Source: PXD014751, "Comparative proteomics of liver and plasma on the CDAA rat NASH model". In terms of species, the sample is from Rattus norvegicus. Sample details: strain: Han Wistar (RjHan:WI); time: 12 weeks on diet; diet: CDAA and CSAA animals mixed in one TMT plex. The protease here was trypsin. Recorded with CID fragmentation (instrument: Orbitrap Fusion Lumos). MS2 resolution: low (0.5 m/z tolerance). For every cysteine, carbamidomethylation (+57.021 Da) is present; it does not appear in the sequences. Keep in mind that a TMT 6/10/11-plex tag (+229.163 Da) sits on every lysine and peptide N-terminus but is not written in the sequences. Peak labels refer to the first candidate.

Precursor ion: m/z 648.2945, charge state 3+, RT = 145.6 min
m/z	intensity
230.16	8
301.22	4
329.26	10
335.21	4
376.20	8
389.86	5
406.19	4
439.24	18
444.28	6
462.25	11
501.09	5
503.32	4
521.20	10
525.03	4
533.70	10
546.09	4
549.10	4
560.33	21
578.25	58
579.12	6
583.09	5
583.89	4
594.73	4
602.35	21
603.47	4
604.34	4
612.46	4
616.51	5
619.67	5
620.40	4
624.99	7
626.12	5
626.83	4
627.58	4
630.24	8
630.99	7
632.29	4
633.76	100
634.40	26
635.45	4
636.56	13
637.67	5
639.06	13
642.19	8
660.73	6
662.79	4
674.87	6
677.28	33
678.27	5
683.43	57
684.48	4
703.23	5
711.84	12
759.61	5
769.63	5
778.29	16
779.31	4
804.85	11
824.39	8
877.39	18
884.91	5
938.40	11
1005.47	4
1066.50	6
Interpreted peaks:
  335.21 y2
  406.19 y3
  521.20 y4
  578.25 y5
  677.28 y6
  824.39 y7
  938.40 y8
  1066.50 y9
  533.70 y9^2
  778.29 b5
  877.39 b6
  439.24 b6^2
  1005.47 b7
  560.33 b8^2
  633.76 b9^2
  683.43 b10^2
  711.84 b11^2
  804.85 b13^2
  884.91 b14^2
  642.19 parent-18^3
  579.12 y5 M+1
  678.27 y6 M+1
  779.31 b5 M+1
Best match: CADMAVQNFVGDACR
Estimated probability: 99%
Calculated mass: 1941.8698 Da
Error: -4.2 ppm
From protein: Urocanate hydratase (Uroc1, D3ZIC2)
Species: Rattus norvegicus
Specificity: one end was not made by the enzyme
Residues the ladder does not order: C1-A5